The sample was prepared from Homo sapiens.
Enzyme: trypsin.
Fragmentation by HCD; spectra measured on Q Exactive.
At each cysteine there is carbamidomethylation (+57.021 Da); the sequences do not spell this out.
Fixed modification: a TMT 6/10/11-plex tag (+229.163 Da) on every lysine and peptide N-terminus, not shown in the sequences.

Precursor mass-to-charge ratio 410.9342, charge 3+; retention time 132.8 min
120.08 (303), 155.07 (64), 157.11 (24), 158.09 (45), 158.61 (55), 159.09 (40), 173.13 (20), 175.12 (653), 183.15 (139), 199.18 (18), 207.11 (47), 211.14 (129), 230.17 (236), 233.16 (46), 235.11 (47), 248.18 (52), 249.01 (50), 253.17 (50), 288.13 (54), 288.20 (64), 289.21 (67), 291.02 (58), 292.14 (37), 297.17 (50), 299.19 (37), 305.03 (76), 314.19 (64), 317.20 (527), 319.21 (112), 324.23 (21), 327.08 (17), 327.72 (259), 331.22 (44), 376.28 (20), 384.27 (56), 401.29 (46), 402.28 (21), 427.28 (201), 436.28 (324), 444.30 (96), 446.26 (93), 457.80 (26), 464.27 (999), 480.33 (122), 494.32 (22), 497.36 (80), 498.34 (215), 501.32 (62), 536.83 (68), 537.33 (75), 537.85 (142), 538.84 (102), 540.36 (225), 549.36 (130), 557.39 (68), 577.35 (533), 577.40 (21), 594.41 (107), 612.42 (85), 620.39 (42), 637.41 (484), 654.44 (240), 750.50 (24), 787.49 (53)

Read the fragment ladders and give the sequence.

From precursor m/z 410.9342 and charge 3+, the neutral mass comes to 1229.781 Da.

Start at 19.018 (water plus a proton) and follow the y series from the C-terminus:
y1 175.12: +156.10 = R
y2 331.22: +156.10 = R
y3 444.30: +113.08 = L/I
y4 557.39: +113.09 = L/I
y5 654.44: +97.05 = P
Between the last y ion and the whole peptide (MH+): 576.35 = an unread stretch

b ions read from the N-terminal end; the starting point is a proton (1.007):
b1 317.20: +316.19 = S with the terminal +229.16
b2 464.27: +147.07 = F
b3 577.35: +113.08 = L/I
b5 787.49: +210.14 = maybe L/I + P; order not shown
Beyond the last b ion, up to the whole peptide (MH+, less water): 425.29 = an unread stretch

The assignment is SFLPLIRR, and calculation gives its mass as 1229.781 Da. The mass differences alone cannot distinguish L from I.

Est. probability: 99%
Assignments:
464.27  b(2)+
175.12  y(1)+
577.35  b(3)+
317.20  b(1)+
637.41  y(5)-NH3+
436.28  a(2)+
120.08  immonium F
327.72  y(5)++
654.44  y(5)+
230.17  cleaved tag
540.36  y(4)-NH3+
427.28  y(3)-NH3+
183.15  internal LP-CO
549.36  a(3)+
211.14  internal LP
480.33  internal PLIR
319.21  y(5)-NH3++
444.30  y(3)+
446.26  b(2)-H2O+
557.39  y(4)+
289.21  a(1)+
314.19  y(2)-NH3+
384.27  y(6)++
787.49  b(5)+
158.09  y(1)-NH3+
331.22  y(2)+
457.80  y(7)++
750.50  y(6)-NH3+
157.11  y(1)-H2O+
324.23  internal LPL